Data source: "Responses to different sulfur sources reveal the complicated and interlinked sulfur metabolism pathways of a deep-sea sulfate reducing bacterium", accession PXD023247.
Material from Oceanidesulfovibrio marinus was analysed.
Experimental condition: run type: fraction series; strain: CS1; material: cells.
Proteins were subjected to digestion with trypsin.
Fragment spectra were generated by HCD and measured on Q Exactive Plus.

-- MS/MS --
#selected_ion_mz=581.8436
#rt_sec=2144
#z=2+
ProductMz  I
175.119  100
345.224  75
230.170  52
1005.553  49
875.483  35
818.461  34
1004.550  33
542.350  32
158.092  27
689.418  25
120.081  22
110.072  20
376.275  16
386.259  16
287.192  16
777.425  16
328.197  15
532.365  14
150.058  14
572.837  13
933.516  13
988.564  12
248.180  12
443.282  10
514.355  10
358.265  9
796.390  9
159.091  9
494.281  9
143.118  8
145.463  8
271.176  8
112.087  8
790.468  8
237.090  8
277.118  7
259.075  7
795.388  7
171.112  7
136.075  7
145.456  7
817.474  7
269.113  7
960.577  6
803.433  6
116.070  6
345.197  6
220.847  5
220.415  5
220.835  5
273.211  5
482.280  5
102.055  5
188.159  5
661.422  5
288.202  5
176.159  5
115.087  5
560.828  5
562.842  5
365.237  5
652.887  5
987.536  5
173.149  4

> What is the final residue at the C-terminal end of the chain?
Arginine (R).

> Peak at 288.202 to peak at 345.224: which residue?
The separation is 57.022, consistent with glycine (G) at residue mass 57.021.

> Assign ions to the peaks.
175.119 [y1 +R] | 288.202 [y2 +I] | 345.224 [y3 +G] | 777.425 [y7] | 287.192 [b1 +[TMT6plex]-G] | 386.259 [b2 +V] | 443.282 [b3 +G] | 542.350 [b4 +V] | 689.418 [b5 +F] | 818.461 [b6 +E] | 875.483 [b7 +G] | 988.564 [b8 +I] | 158.092 [y1-NH3] | 271.176 [y2-NH3] | 328.197 [y3-NH3] | 358.265 [a2] | 514.355 [a4] | 661.422 [a5] | 790.468 [a6] | 960.577 [a8] | 572.837 [precursor-H2O(2+)] | 143.118 [internal GI-CO] | 171.112 [internal GI] | 277.118 [internal FE] | 102.055 [imm(E)] | 112.087 [imm(R-NH3)] | 120.081 [imm(F)] | 230.170 [whole tag]

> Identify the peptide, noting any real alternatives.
{"[TMT6plex]-GVGVFEGIR": 0.99}

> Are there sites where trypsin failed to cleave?
No, none.

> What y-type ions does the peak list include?
y1, y2, y3 and y7.